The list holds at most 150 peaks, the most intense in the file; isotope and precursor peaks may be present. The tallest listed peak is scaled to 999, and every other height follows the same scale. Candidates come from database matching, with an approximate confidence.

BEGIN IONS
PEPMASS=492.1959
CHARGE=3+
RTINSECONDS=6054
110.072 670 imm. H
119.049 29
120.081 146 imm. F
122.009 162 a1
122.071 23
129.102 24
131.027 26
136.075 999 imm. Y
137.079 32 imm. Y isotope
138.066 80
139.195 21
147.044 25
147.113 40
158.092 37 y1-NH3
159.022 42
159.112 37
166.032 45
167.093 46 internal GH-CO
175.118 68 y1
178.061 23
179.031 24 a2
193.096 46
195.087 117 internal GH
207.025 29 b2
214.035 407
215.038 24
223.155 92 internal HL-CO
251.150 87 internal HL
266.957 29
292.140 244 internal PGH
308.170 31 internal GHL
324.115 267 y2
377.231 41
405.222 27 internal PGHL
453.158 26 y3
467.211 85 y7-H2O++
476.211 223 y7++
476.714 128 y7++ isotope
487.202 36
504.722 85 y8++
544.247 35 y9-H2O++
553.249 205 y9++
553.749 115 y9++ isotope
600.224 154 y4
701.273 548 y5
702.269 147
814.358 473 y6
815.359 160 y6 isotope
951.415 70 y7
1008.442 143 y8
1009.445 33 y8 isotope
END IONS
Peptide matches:
* C(mmts)GYPGHLTFEC(mmts)R [99%]
Formula: C62H91N17O17S4
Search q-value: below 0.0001
Observed mass: 1473.566 Da
Order not fixed by the main ion series: C1-G2

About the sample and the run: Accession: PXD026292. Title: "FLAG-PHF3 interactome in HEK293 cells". The origin of the sample is Homo sapiens. The proteins were cleaved with trypsin. Acquisition: HCD on Q Exactive.